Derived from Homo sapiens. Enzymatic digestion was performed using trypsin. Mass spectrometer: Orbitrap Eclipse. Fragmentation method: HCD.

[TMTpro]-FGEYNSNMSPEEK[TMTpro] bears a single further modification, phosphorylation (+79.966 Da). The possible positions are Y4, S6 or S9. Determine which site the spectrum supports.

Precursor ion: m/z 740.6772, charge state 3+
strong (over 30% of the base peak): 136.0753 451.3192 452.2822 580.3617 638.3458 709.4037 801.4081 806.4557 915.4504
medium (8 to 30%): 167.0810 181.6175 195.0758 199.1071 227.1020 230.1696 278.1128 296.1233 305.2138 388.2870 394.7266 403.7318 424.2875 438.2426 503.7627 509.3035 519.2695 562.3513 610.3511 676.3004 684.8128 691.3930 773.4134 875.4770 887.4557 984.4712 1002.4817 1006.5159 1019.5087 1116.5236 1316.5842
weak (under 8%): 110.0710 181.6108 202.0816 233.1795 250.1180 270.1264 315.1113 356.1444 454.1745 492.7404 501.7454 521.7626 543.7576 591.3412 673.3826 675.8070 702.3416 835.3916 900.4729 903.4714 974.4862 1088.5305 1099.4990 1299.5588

Judged by b6 at 1002.4817 and b7 at 1116.5236, the fit is to S9 and not to S6. S9 accounts for b4 at 801.4081, b5 at 915.4504 and b7 at 1116.5236, which Y4 cannot do. S9 is the modified position, so the peptide reads [TMTpro]-FGEYNSNMS[Phospho]PEEK[TMTpro].

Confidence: very strong, 99%
Identified fragments: 638.3458 b3; 451.3192 y1; 580.3617 y2; 801.4081 b4; 709.4037 y3; 806.4557 y4; 915.4504 b5; 452.2822 b1; 136.0753 immonium Y; 403.7318 y4^2; 691.3930 y3-18; 1116.5236 b7; 509.3035 b2; 1002.4817 b6; 305.2138 cleaved tag; 610.3511 a3; 199.1071 internal PE-28; 562.3513 y2-18; 227.1020 internal PE; 773.4134 a4; 278.1128 internal YN; 438.2426 y5-98^2; 503.7627 y6-98^2; 1316.5842 b9-98; 875.4770 y5-98; 1006.5159 y6-98; 984.4712 b6-18; 424.2875 a1; 887.4557 a5; 394.7266 y4-18^2; 250.1180 internal YN-28; 1099.4990 b7-17; 202.0816 internal NS; 974.4862 a6; 356.1444 internal PEE; 1088.5305 a7